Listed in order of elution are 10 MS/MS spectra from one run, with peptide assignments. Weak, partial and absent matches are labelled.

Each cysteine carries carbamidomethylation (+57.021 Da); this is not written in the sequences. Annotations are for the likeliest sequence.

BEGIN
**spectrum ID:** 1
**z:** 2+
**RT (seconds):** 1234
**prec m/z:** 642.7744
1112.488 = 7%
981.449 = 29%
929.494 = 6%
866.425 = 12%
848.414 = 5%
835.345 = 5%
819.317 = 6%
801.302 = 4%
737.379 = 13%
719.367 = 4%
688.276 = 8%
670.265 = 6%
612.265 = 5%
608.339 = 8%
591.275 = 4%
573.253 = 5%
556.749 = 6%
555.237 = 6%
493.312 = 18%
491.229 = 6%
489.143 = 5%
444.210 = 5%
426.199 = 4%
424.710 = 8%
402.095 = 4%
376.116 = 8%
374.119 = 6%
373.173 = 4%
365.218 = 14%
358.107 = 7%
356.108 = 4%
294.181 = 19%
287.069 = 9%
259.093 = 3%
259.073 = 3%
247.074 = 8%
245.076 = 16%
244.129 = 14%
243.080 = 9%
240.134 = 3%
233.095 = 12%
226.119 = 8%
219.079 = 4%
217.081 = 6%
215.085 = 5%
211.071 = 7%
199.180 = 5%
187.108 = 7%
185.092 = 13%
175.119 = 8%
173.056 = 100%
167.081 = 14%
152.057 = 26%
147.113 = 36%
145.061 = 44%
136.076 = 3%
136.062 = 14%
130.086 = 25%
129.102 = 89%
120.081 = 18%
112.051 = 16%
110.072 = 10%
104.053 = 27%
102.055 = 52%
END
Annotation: {"b1": 173.056, "y1-H2O": 129.102, "immonium E": 102.055, "a1": 145.061, "y1": 147.113, "y8": 981.449, "immonium M": 104.053, "y1-NH3": 130.086, "y2": 294.181, "immonium F": 120.081, "y4": 493.312, "int(DE)": 245.076, "int(DK)": 244.129, "y3": 365.218, "y6": 737.379, "y7": 866.425, "y5": 608.339, "int(MD)": 247.074, "y7-H2O++": 424.710, "int(MDE)": 376.116, "int(MDE-H2O)": 358.107, "y9": 1112.488, "int(DEE)": 374.119, "y8++": 491.229, "int(DE-CO)": 217.081, "y9++": 556.749, "y7-H2O": 848.414, "int(DEED)": 489.143, "int(EDKA)": 444.210, "y6-H2O": 719.367, "int(DEE-H2O)": 356.108, "int(EDK)": 373.173, "int(MD-CO)": 219.079, "int(EE)": 259.093}
Sequence: (+43.01)-EMDEEDKAFK (confidence 99%)
PTMs: carbamylation on the N-terminus

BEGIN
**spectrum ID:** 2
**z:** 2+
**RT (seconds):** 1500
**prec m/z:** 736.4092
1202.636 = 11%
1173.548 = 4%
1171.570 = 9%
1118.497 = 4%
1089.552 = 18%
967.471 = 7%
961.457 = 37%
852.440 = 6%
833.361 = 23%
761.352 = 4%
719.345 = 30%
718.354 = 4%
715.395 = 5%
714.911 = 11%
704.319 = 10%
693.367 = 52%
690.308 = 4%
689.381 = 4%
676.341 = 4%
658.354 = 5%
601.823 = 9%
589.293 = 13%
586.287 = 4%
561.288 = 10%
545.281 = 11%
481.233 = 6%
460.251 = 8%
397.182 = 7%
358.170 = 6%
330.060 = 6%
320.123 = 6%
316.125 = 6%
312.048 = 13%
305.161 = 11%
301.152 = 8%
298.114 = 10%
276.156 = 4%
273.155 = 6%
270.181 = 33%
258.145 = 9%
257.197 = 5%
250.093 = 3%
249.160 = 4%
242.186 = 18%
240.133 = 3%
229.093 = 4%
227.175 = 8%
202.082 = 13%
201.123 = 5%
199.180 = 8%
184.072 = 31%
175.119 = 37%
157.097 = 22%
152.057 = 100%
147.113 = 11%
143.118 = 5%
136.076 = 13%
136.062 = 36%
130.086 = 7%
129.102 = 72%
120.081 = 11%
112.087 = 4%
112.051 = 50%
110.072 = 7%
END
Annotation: {"a1": 129.102, "y8": 961.457, "y1": 175.119, "b2": 270.181, "y7": 833.361, "b1": 157.097, "y9": 1089.552, "a2": 242.186, "y5": 589.293, "y10": 1202.636, "y9++": 545.281, "y6": 704.319, "y10++": 601.823, "y4": 460.251, "y8++": 481.233, "immonium R-NH3": 112.087}
Sequence: (+43.01)-LILKKEDELGDR (confidence 99%)
PTMs: carbamylation on the N-terminus

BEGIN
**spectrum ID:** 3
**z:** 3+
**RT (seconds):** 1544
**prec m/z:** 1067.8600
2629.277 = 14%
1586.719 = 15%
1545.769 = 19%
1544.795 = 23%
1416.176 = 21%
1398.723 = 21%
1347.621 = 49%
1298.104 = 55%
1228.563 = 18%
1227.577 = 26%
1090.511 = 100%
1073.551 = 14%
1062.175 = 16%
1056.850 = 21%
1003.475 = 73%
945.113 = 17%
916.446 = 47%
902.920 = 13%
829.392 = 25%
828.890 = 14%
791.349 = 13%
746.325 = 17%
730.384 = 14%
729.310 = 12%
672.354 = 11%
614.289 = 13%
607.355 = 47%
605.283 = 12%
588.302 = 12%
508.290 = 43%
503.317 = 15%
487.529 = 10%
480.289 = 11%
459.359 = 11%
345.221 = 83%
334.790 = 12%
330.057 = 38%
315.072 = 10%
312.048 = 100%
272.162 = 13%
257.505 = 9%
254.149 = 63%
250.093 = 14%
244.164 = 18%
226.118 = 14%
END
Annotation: {"y11": 1090.511, "y3": 345.221, "y10": 1003.475, "b3-H2O": 254.149, "y24++": 1298.104, "y25++": 1347.621, "y9": 916.446, "b6": 607.355, "b5": 508.290, "y12": 1227.577, "y16++": 829.392, "b14": 1544.795, "y26++": 1416.176, "a3": 244.164, "parent-NH3+++": 1062.175, "y7": 730.384, "b3": 272.162, "y12++": 614.289, "y17++": 902.920, "y12-H2O++": 605.283, "y5": 588.302, "a5": 480.289}
Sequence: ASLVHVGSRPYTEFPFGQ(+0.98)HSSGEAAQDAVR (confidence 80%) or ASLVHVGSRPYTEFPFGQHSSGEAAQDAVR at M+1 (confidence 10%)
Either deamidation, or the instrument picked a heavier isotope.

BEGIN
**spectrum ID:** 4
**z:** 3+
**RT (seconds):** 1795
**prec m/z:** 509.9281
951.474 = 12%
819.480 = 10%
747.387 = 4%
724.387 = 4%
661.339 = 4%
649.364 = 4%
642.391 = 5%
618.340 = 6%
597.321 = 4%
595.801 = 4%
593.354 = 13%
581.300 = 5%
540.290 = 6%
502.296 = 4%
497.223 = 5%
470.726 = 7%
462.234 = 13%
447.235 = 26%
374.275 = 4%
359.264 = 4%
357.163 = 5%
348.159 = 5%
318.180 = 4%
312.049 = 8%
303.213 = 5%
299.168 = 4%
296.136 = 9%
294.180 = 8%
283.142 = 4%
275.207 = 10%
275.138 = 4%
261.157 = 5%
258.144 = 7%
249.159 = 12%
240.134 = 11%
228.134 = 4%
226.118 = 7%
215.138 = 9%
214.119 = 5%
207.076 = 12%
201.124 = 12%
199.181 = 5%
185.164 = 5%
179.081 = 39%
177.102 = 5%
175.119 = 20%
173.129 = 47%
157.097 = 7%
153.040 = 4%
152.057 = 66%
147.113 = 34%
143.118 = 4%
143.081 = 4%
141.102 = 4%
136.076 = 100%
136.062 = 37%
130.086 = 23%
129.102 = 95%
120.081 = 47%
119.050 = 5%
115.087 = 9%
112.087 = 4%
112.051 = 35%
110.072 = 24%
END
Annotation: {"immonium Y": 136.076, "y1-H2O": 129.102, "immonium F": 120.081, "a1": 179.081, "y1": 147.113, "y1-NH3": 130.086, "int(EKGF)": 462.234, "b1": 207.076, "y8": 951.474, "y2": 275.207, "y9++": 540.290, "y5": 618.340, "y10-H2O++": 595.801, "y3": 374.275, "y6": 747.387}
Sequence: (+43.01)-YLEKGFEDEVKK (confidence 99%)
PTMs: carbamylation on the N-terminus

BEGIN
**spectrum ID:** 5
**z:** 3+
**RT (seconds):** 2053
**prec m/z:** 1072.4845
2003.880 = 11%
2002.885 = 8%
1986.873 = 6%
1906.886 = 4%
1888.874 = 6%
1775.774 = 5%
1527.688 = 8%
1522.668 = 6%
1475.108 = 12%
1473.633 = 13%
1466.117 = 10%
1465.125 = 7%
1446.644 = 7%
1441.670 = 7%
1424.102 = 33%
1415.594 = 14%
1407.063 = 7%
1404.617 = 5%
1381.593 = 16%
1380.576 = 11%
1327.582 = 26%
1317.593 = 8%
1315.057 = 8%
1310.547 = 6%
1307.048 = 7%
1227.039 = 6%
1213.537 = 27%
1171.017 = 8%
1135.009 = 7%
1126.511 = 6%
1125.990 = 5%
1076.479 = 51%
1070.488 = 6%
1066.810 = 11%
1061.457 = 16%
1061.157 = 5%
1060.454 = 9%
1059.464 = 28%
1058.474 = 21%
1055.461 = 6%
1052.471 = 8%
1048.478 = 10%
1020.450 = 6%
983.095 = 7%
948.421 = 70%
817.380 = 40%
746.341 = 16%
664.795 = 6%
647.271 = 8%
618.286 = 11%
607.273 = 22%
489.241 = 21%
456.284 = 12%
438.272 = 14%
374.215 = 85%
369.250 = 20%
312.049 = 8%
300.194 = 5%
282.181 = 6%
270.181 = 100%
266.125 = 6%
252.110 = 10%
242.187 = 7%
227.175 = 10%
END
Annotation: {"b2": 270.181, "y3": 374.215, "y8": 948.421, "y9": 1076.479, "y7": 817.380, "y24++": 1424.102, "y9-NH3": 1059.464, "y10": 1213.537, "y11": 1327.582, "y10++": 607.273, "y4": 489.241, "y9-H2O": 1058.474, "b3": 369.250, "y6": 746.341, "y24-NH3++": 1415.594, "b4-H2O": 438.272, "y25++": 1473.633, "b4": 456.284, "y5": 618.286, "parent-NH3+++": 1066.810, "y23++": 1380.576, "b17 M+1": 2003.880, "int(NH)": 252.110, "b11": 1317.593, "y13": 1527.688, "y20++": 1171.017, "y22++": 1315.057, "b17": 2002.885, "b12": 1446.644, "a2": 242.187, "y25-NH3++": 1465.125, "int(HQ)": 266.125, "b18++": 1070.488, "b21-NH3++": 1227.039, "y26+++": 1020.450, "b16": 1888.874, "y11-NH3": 1310.547, "int(LVS-H2O)": 282.181, "int(LVS)": 300.194, "b15": 1775.774, "b19-NH3++": 1125.990}
Sequence: (+43.01)-LLVSMCQGNRDENQSINHQMAQEDAQR (confidence 99%)
PTMs: carbamylation on the N-terminus

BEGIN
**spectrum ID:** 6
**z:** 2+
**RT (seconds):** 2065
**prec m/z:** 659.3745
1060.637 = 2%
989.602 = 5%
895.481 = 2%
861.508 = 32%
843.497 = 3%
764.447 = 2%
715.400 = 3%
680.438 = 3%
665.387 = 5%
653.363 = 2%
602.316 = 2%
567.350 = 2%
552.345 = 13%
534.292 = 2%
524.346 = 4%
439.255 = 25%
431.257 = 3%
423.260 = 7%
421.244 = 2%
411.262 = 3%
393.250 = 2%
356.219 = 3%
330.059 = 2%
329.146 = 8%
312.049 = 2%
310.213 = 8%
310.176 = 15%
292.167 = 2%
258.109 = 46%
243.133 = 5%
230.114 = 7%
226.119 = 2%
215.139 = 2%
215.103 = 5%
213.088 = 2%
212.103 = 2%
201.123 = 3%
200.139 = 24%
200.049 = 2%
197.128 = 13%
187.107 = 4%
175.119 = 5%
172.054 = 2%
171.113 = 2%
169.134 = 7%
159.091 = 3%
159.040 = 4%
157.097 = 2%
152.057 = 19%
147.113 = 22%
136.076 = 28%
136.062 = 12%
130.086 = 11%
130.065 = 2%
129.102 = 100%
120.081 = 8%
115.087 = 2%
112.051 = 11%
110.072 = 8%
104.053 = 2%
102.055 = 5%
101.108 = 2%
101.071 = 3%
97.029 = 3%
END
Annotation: {"y1-H2O": 129.102, "b2": 258.109, "y7": 861.508, "immonium Y": 136.076, "int(PVIE)": 439.255, "y1": 147.113, "y2": 310.176, "y1-NH3": 130.086, "int(PVI)": 310.213, "b3": 329.146, "y3": 423.260, "a2": 230.114, "y5": 665.387, "y8": 989.602, "immonium E": 102.055, "b1": 159.040, "int(IEL)": 356.219, "y7-H2O": 843.497, "int(PVIELY)": 715.400, "y7++": 431.257, "y9": 1060.637, "y2-H2O": 292.167, "b8": 895.481, "b6": 653.363, "immonium K": 101.108, "y4-H2O": 534.292}
Sequence: (+43.01)-DVAKPVIELYK (confidence 99%)
PTMs: carbamylation on the N-terminus

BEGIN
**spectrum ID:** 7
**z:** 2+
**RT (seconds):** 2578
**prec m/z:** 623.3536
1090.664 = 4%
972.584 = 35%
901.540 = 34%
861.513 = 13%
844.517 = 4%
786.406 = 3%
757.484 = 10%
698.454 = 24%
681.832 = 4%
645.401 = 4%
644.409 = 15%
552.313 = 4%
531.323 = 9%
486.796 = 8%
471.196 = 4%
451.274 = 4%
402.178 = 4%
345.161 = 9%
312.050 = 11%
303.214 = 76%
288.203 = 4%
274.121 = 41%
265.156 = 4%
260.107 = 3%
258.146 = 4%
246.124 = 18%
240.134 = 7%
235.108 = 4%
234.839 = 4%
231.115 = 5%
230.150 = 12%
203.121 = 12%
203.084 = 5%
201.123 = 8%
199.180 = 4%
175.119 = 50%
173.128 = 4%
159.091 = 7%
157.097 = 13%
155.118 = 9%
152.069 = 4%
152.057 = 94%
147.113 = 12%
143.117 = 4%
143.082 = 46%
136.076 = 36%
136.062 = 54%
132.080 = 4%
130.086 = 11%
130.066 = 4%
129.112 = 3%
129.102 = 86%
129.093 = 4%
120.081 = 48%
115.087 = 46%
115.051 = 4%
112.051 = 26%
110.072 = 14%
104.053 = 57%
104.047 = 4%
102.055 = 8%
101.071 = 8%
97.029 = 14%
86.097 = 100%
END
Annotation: {"immonium L/I": 86.097, "y2": 303.214, "immonium M": 104.053, "y1": 175.119, "a1": 115.087, "b1": 143.082, "b2": 274.121, "y9": 972.584, "y8": 901.540, "a2": 246.124, "y5": 644.409, "y6": 757.484, "b3": 345.161, "y4": 531.323, "y9++": 486.796, "int(SL)": 201.123, "int(GSL-H2O)": 240.134, "int(MA)": 203.084, "b5-H2O": 471.196, "y7": 844.517, "b4": 402.178, "int(GSL)": 258.146, "int(SL-CO)": 173.128, "y8++": 451.274, "y10++": 552.313, "int(MAG)": 260.107, "immonium R": 129.112}
Sequence: (+43.01)-VMAGSLLLDKR (confidence 99%)
PTMs: carbamylation on the N-terminus

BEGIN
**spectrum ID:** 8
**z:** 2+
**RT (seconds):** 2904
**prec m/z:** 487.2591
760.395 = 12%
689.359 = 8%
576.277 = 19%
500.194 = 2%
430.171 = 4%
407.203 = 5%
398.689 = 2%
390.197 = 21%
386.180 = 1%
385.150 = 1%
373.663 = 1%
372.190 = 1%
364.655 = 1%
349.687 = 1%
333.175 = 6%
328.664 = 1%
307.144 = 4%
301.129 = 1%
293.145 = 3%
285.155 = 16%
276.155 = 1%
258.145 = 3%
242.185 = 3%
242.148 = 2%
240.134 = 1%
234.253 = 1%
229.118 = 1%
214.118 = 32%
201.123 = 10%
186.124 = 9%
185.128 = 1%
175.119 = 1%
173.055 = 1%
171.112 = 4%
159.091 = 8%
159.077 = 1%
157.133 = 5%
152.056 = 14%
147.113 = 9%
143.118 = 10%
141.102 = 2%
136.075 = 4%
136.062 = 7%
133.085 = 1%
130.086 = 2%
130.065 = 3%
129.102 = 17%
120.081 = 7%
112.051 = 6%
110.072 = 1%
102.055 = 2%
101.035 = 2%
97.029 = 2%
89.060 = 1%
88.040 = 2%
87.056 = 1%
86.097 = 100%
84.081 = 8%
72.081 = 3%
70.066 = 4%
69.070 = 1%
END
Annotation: {"immonium L/I": 86.097, "b2": 214.118, "y4": 390.197, "y5": 576.277, "y1-H2O": 129.102, "b3": 285.155, "y7": 760.395, "a2": 186.124, "y1": 147.113, "y6": 689.359, "immonium K-NH3": 84.081, "immonium W": 159.091, "y3": 333.175, "int(IA-CO)": 157.133, "int(WGGE)": 430.171, "y2-H2O": 258.145, "immonium E": 102.055, "y1-NH3": 130.086, "b1": 101.035, "int(WGG)": 301.129, "y2": 276.155, "y4-H2O": 372.190, "int(IA)": 185.128}
Sequence: (+43.01)-GIALWGGEK (confidence 99%)
PTMs: carbamylation on the N-terminus

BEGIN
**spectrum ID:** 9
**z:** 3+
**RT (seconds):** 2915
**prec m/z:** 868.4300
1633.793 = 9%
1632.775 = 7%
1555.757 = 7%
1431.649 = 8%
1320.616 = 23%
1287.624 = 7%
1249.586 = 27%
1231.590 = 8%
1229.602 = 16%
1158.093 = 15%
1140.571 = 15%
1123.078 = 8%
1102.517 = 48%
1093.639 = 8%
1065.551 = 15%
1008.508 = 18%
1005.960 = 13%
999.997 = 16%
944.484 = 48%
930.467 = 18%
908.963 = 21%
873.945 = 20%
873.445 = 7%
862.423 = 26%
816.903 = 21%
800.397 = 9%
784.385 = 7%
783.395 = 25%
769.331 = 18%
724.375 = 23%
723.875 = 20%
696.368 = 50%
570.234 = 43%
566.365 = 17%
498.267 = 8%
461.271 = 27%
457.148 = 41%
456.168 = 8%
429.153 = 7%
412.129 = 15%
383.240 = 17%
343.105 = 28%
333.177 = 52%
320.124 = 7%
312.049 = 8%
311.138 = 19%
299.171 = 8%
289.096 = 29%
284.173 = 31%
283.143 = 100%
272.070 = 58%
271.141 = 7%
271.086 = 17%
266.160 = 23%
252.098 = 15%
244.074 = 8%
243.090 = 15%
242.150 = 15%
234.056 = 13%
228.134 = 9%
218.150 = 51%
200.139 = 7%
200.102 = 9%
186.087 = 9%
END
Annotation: {"b2-NH3": 272.070, "y3": 333.177, "y2": 218.150, "y18++": 944.484, "b5-NH3": 570.234, "b4-NH3": 457.148, "b2": 289.096, "b3-NH3": 343.105, "y4": 461.271, "parent-NH3+++": 862.423, "y13++ M+1": 724.375, "y15++": 816.903, "y17++": 908.963, "y16++ M+1": 873.945, "y13++": 723.875, "b7-NH3": 769.331, "y19++": 1008.508, "b2-H2O": 271.086, "y19-NH3++": 999.997, "int(LQ)": 242.150, "b19-H2O++": 1005.960, "int(NL)": 228.134, "int(QA)": 200.102, "int(AN)": 186.087, "b4-H2O": 456.168, "int(ANL)": 299.171, "y2-H2O": 200.139, "int(QAA)": 271.141, "y16++": 873.445}
Sequence: QCANLQAAIADAEQRGEMALKDAK at M+1 (confidence 90%)
PTMs: only the fixed ones

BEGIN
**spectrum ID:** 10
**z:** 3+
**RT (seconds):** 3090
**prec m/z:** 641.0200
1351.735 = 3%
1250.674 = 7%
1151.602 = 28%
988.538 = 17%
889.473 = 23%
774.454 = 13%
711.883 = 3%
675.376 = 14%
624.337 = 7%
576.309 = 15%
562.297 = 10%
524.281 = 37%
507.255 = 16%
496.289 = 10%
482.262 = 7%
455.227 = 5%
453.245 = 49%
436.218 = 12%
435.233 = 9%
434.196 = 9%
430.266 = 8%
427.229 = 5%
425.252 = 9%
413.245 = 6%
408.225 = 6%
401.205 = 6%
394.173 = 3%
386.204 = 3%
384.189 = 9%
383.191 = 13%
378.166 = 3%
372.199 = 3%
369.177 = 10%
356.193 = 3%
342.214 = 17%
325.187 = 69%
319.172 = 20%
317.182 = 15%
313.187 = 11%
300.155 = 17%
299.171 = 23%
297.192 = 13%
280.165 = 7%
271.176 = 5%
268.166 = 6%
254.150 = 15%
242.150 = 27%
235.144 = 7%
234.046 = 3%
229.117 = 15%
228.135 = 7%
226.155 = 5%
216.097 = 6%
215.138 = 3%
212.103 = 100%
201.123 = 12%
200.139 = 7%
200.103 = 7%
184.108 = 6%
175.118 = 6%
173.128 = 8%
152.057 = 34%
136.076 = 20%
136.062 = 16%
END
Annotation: {"y10": 1151.602, "y8": 889.473, "y3": 319.172, "immonium Y": 136.076, "int(DLA)": 300.155, "y9": 988.538, "b2-NH3": 254.150, "y10++": 576.309, "y6": 675.376, "y7": 774.454, "b3-NH3": 369.177, "y5": 562.297, "y4": 434.196, "b4-NH3": 482.262, "y11": 1250.674, "y1": 175.118, "int(DLAT)": 401.205, "b2": 271.176, "int(YVD)": 378.166, "y12": 1351.735, "y13++": 711.883, "b3": 386.204}
Sequence: (+43.01)-VKDLATVYVDVLKDSGR (confidence 99%)
PTMs: carbamylation on the N-terminus

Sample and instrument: Derived from Homo sapiens. Sample details: material: lung tissue; clinical group: lung squamous cell carcinoma tumor; method: label-free LC-MS/MS, Q Exactive, basic reversed-phase fractionation; fraction: bRPLC fraction 05. The digest was prepared with trypsin. Fragmentation used: HCD.